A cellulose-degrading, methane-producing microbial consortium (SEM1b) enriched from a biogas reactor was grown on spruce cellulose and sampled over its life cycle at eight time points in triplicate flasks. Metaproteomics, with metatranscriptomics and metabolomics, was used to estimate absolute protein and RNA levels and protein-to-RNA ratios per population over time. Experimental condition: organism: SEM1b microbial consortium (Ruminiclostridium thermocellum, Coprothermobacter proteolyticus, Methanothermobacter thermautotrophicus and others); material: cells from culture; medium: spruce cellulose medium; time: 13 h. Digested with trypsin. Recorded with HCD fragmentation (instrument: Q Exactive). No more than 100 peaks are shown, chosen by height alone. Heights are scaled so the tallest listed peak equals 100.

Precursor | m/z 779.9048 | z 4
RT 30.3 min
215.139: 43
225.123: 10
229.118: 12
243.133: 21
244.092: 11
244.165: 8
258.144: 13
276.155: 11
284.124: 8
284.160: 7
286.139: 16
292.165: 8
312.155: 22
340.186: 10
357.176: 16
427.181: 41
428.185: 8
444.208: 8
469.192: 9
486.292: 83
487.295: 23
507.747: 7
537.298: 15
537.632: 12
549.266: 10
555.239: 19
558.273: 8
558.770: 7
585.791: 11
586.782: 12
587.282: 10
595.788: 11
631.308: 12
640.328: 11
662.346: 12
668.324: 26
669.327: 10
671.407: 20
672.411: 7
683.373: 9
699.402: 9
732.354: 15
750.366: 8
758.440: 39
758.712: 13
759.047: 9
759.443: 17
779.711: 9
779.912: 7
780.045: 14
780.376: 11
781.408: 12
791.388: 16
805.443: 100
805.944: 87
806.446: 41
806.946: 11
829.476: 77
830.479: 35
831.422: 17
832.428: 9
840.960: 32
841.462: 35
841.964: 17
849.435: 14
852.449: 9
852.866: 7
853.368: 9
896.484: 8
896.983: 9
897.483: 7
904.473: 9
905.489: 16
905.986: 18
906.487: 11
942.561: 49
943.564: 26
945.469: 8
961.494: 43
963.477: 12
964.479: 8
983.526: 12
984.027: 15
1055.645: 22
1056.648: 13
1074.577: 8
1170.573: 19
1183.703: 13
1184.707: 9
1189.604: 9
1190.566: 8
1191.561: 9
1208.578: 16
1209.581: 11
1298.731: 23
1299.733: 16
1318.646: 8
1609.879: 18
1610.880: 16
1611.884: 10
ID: ELYKDTVNSTGVEAPDVDQLIASGKPLEK
Confidence: 0.99
Modified residues: none; Theoretical neutral mass: 3115.5925 Da; Mass error: -0.8 ppm; Cleavages seen: 20 of 28; From protein: thymidine phosphorylase (pdp, B5Y8P2); Order not fixed by the main ion series: E1-L2, K4-T6, S9-T10, P15-D16, G24-K25, P26-L27, E28-K29
Peaks accounted for:
215.139 a2
225.123 b2-18
229.118 internal-VE
243.133 b2
244.092 internal-DQ
258.144 y2-18
276.155 y2
284.124 internal-APD
286.139 internal-GVE
292.165 internal-YK
312.155 internal-PDV
340.186 internal-PLE
357.176 internal-DQL
427.181 internal-PDVD
428.185 internal-PDVD isotope
486.292 y4
487.295 y4 isotope
537.298 y15^3+
537.632 y15^3+ isotope
555.239 internal-PDVDQ
595.788 b11-18^2+
631.308 b5-18
668.324 internal-PDVDQL
669.327 internal-PDVDQL isotope
671.407 y6
672.411 y6 isotope
699.402 y13^2+
732.354 b6-18
750.366 b6
758.440 y7
759.443 y7 isotope
805.443 y15^2+
805.944 y15^2+ isotope
806.446 y15^2+ 2nd isotope
806.946 y15^2+ 3rd isotope
829.476 y8
830.479 y8 isotope
831.422 b7-18
832.428 b7-18 isotope
840.960 y16^2+
841.462 y16^2+ isotope
841.964 y16^2+ 2nd isotope
849.435 b7
896.484 y17-18^2+
896.983 y17-18^2+ isotope
897.483 y17-18^2+ 2nd isotope
904.473 y26^3+
905.489 y17^2+
905.986 y17^2+ isotope
906.487 y17^2+ 2nd isotope
942.561 y9
943.564 y9 isotope
945.469 b8-18
963.477 b8
964.479 b8 isotope
983.526 y19^2+
984.027 y19^2+ isotope
1055.645 y10
1056.648 y10 isotope
1183.703 y11
1184.707 y11 isotope
1190.566 b11-18
1191.561 b11-17
1208.578 b11
1209.581 b11 isotope
1298.731 y12
1299.733 y12 isotope
1609.879 y15
1610.880 y15 isotope
1611.884 y15 2nd isotope